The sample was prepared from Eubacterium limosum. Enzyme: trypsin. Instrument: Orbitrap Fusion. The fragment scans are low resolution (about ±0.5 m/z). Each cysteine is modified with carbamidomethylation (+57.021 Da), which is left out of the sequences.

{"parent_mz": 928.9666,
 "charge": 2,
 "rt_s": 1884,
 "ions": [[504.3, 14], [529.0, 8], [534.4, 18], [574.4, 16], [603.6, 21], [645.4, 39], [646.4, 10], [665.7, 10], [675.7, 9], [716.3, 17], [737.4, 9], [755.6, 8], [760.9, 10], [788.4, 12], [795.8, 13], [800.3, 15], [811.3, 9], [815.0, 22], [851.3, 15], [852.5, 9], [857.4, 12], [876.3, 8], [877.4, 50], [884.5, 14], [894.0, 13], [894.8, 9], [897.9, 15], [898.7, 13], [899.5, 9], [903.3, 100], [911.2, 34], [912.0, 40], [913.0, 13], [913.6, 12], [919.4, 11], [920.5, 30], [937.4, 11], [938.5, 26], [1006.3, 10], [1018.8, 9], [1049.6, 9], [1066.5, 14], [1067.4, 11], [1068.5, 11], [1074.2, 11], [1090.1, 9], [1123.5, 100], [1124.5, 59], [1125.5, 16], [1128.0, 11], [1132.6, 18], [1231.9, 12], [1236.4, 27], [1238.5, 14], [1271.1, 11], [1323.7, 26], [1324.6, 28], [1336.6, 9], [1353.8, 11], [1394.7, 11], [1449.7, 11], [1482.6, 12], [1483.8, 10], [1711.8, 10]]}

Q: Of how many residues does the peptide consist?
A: Number of residues: 17.

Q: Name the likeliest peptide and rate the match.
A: EVYAASIGQSTFVEEVK
Estimated probability: 99%

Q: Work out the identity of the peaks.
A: 504.3 is y(4) | 851.3 is y(7) | 938.5 is y(8) | 1066.5 is y(9) | 1123.5 is y(10) | 1323.7 is y(12) | 1394.7 is y(13) | 815.0 is y(15)^2 | 534.4 is b(5) | 919.4 is b(9) | 1006.3 is b(10) | 1353.8 is b(13) | 1482.6 is b(14) | 1049.6 is y(9)-17 | 716.3 is b(7)-18 | 1336.6 is b(13)-17 | 1236.4 is y(11) or b(12)-18 | 852.5 is y(7) 13C | 1067.4 is y(9) 13C | 1124.5 is y(10) 13C

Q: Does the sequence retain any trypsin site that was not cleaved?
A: The peptide contains none.

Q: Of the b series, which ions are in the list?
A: b5, b9, b10, b13 and b14.

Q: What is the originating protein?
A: Uncharacterized protein (B2M23_19880, A0AAC9QXQ9), residues 61 to 77; it is shared, with other genes numbering 1.

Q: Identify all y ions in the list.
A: y4, y7, y8, y9, y10, y12, y13 and y15.